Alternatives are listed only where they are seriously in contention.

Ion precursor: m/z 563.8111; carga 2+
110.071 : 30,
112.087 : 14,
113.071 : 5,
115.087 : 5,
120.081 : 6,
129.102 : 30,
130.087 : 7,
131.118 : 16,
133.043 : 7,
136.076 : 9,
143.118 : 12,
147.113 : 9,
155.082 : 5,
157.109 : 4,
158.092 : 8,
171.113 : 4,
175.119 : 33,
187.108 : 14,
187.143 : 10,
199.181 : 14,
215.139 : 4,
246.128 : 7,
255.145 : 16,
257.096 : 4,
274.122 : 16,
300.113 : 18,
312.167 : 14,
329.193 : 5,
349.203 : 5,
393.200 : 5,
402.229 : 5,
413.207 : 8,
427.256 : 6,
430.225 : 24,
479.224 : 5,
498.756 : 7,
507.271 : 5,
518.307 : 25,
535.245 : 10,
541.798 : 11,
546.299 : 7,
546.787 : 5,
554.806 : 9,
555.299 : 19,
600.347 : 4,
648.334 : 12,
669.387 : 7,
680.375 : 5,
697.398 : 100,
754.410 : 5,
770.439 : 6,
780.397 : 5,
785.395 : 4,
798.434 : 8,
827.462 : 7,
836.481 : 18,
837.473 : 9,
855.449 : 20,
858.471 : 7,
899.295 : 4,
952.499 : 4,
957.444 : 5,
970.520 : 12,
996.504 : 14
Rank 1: LC[Carbamidomethyl]RPGLTGPR (confidence 99%)
Modified residues: carbamidomethylation on C2
Elemental formula: C47H83N17O13S
Calculated monoisotopic mass: 1125.6077 Da
Precursor mass error: -0.0 ppm
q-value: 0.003
Taxon: Homo sapiens
Measured neutral mass: 1125.608 Da
Residues the ladder does not order: G5-T7
Annotated peaks:
110.071 : 30 none,
112.087 : 14 R-NH3 immonium,
113.071 : 5 none,
115.087 : 5 none,
120.081 : 6 none,
129.102 : 30 none,
130.087 : 7 none,
131.118 : 16 none,
133.043 : 7 C(cam) immonium,
136.076 : 9 none,
143.118 : 12 int(GL-CO),
147.113 : 9 none,
155.082 : 5 int(PG),
157.109 : 4 y1-H2O+,
158.092 : 8 y1-NH3+,
171.113 : 4 int(GL),
175.119 : 33 y1+,
187.108 : 14 none,
187.143 : 10 int(LT-CO),
199.181 : 14 none,
215.139 : 4 int(LT),
246.128 : 7 a2+,
255.145 : 16 y2-NH3+,
257.096 : 4 none,
274.122 : 16 b2+,
300.113 : 18 none,
312.167 : 14 y3-NH3+,
329.193 : 5 y3+,
349.203 : 5 y7++,
393.200 : 5 none,
402.229 : 5 a3+,
413.207 : 8 none,
427.256 : 6 y8++,
430.225 : 24 b3+,
479.224 : 5 none,
498.756 : 7 y9-NH3++,
507.271 : 5 y9++,
518.307 : 25 none,
535.245 : 10 none,
541.798 : 11 none,
546.299 : 7 none,
546.787 : 5 none,
554.806 : 9 parent-H2O++,
555.299 : 19 parent-NH3++,
600.347 : 4 y6+,
648.334 : 12 none,
669.387 : 7 none,
680.375 : 5 y7-NH3+,
697.398 : 100 y7+,
754.410 : 5 none,
770.439 : 6 a7+,
780.397 : 5 none,
785.395 : 4 none,
798.434 : 8 b7+,
827.462 : 7 none,
836.481 : 18 y8-NH3+,
837.473 : 9 none,
855.449 : 20 b8+,
858.471 : 7 none,
899.295 : 4 none,
952.499 : 4 b9+,
957.444 : 5 none,
970.520 : 12 none,
996.504 : 14 y9-NH3+

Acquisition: The biological source of the sample is Homo sapiens. Experimental condition: material: integrin adhesion complexes from keratinocytes; time: 72 h culture; extract: DTBP-crosslinked integrin adhesion complex isolation, in-gel trypsin digestion. Protein digestion was performed with trypsin. The experiment used Q Exactive HF as its mass spectrometer.